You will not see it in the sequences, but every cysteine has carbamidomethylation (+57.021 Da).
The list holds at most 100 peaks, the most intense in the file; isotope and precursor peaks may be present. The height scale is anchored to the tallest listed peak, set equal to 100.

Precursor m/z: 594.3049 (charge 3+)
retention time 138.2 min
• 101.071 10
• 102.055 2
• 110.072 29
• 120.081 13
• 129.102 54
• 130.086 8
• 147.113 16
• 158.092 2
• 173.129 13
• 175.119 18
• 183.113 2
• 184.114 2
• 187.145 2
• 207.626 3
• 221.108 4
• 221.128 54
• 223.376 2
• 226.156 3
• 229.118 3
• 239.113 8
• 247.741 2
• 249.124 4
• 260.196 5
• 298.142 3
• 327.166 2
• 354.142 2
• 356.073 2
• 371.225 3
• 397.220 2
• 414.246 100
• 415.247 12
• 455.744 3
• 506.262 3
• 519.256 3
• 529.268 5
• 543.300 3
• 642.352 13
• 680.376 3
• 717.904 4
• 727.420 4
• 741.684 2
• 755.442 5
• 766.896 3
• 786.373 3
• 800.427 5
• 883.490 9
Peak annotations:
y4 414.246
a2 221.128
y1 175.119
y6 642.352
imm F 120.081
y4 iso1 415.247
imm Q 101.071
y8 883.490
y5 529.268
y7 755.442
b7-H3PO4 800.427
b2 249.124
y13-H3PO4 2+ 717.904
y4 2+ 207.626
y13 2+ 766.896
b4 506.262
internal LD 229.118
internal PK 226.156
y1-NH3 158.092
imm E 102.055
y4-NH3 397.220
Hits:
1. TFKES(ph)PKQILDPAAR (99%)
Modified residues: phosphorylation on S5
Formula: C76H126N21O26P
Theoretical neutral mass: 1779.8921 Da
Precursor mass error: +0.5 ppm
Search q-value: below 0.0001
Source protein: Proliferation marker protein Ki-67 (MKI67, P46013)
Residues: 1067-1081
Taxon: Homo sapiens

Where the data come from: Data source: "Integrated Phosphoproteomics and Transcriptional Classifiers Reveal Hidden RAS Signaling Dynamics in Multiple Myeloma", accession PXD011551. This one is from Homo sapiens. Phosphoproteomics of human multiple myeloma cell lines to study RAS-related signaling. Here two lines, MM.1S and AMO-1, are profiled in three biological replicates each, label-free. The sample: health: multiple myeloma; strain: AMO-1; extract: phosphopeptide enrichment (Fe3+-IMAC). Digestion: trypsin. How were the spectra acquired? On Q Exactive Plus, using HCD.